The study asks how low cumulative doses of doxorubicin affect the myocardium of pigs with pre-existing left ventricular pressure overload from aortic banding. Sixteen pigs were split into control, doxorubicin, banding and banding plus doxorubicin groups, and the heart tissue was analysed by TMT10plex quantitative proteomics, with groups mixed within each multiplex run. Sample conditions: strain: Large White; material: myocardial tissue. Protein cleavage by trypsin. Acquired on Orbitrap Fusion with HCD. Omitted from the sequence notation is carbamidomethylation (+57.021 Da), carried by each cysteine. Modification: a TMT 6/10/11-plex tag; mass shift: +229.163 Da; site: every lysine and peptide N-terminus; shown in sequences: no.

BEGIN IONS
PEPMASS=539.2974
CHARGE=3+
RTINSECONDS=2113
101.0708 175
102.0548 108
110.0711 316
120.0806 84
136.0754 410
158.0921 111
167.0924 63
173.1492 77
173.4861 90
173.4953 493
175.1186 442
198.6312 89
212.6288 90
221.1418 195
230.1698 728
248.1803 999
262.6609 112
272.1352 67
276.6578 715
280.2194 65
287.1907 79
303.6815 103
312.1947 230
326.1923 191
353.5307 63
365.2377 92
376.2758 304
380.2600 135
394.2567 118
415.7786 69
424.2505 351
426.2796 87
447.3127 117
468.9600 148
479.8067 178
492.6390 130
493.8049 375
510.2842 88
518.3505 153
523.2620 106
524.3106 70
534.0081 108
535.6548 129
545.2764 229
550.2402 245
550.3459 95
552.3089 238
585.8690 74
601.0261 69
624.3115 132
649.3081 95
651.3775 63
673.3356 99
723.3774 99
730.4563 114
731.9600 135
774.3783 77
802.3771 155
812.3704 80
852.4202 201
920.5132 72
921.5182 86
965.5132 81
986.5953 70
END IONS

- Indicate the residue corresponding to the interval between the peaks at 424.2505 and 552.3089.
  Difference 128.0584, in line with glutamine (Q) (residue mass 128.0586).

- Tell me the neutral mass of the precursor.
  The calculation (m/z − 1.00728) × 3 returns 1614.870 Da.

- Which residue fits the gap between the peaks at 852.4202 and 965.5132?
  Gap 113.0930: leucine or isoleucine (L/I), residue mass 113.0841.

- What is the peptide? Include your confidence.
  - GHQVIEVTAYNR, confident

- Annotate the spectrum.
  230.1698 is cleaved tag; 276.6578 is b3^2+; 175.1186 is y1; 136.0754 is imm(Y); 424.2505 is b2; 110.0711 is imm(H); 552.3089 is b3; 852.4202 is y7; 326.1923 is b4^2+; 101.0708 is imm(Q); 624.3115 is y5; 158.0921 is y1-NH3; 102.0548 is imm(E); 523.2620 is y4; 723.3774 is y6; 212.6288 is b2^2+; 965.5132 is y8; 287.1907 is b1; 524.3106 is a3; 272.1352 is y2-NH3; 651.3775 is b4

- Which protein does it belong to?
  Sarcoglycan alpha (A0A8D2C9E5), residues 99 to 110 (shared; other genes: 19).